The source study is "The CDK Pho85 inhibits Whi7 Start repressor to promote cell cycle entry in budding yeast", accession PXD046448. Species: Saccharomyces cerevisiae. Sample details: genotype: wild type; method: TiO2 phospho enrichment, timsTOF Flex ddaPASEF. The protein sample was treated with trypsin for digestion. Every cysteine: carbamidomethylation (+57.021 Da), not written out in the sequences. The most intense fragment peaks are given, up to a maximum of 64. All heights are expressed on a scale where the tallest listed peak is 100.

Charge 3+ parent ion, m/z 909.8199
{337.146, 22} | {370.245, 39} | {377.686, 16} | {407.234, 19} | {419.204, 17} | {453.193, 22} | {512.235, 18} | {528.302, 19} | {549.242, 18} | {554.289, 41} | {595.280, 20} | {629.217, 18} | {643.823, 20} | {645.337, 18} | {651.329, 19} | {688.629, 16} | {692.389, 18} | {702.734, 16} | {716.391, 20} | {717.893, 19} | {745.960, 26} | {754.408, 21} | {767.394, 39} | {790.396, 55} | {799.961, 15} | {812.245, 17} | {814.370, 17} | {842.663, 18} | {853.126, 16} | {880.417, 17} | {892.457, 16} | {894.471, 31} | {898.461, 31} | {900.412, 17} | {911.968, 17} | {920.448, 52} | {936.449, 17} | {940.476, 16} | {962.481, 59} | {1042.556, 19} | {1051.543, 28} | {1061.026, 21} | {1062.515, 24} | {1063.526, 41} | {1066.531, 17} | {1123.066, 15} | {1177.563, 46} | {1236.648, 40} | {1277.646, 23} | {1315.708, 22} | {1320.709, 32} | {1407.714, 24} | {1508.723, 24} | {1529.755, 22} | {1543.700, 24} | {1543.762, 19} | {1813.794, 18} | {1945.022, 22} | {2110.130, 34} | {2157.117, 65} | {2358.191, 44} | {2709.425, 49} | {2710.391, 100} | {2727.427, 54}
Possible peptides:
  QKLNSPNSNINKLVNTATSIEENAK, probable
PTMs: none | Formula: C114H195N35O42 | Mass error: +6.6 ppm | Matched intensity: 29% | Bonds covered: 6 of 24 | From protein: General transcriptional corepressor CYC8 (CYC8, P14922) | Protein positions: 737-761 | Organism: Saccharomyces cerevisiae | Measured neutral mass: 2726.438 Da
Ion assignments: 2157.12 (y_20+); 962.48 (y_9+); 790.40 (y_7+); 2727.43 (prec+); 1177.56 (y_11+); 2358.19 (y_22+); 554.29 (b_5-NH3+); 1063.53 (y_10+); 370.25 (b_3+); 1320.71 (b_12-H2O+); 717.89 (b_13-NH3++)